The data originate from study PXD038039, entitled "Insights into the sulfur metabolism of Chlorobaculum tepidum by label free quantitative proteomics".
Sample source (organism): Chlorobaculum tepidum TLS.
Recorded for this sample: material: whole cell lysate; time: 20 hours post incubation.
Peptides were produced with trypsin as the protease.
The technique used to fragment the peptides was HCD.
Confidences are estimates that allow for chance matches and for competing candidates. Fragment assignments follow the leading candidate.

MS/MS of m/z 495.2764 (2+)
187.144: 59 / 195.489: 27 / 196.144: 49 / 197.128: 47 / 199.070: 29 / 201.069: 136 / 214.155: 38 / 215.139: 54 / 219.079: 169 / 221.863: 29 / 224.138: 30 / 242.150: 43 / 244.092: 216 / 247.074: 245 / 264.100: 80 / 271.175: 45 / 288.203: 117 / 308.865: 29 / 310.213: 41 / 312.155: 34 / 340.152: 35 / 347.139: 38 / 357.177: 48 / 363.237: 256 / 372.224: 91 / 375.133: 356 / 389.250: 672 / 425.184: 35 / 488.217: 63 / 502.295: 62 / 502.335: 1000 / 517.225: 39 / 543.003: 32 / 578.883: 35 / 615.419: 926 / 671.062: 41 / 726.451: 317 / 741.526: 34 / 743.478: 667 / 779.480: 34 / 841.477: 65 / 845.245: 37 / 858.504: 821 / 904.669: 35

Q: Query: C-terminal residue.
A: R, that is, arginine.

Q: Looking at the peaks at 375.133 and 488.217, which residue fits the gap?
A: Gap of 113.084 observed, consistent with residue mass 113.084 for leucine or isoleucine (L/I).

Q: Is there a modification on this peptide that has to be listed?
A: No.

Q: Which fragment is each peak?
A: 288.203 y2 +LR; 389.250 y3 +T; 502.335 y4 +I; 615.419 y5 +L; 743.478 y6 +Q; 858.504 y7 +D; 247.074 b2 +MD; 375.133 b3 +Q; 488.217 b4 +L; 271.175 y2-NH3; 372.224 y3-NH3; 726.451 y6-NH3; 363.237 y6-H2O^2; 841.477 y7-NH3; 219.079 a2; 347.139 a3; 187.144 internal IT-CO; 197.128 internal IT-H2O; 214.155 internal QL-CO; 215.139 internal IT; 242.150 internal QL; 244.092 internal DQ; 357.177 internal DQL

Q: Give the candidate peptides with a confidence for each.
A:
1. MDQLITLR | 0.99

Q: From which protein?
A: CBS domain protein (CT2044, Q8KAV7), residues 1 to 8.

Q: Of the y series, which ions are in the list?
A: y2, y3, y4, y5, y6 and y7.

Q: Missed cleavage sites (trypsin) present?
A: No.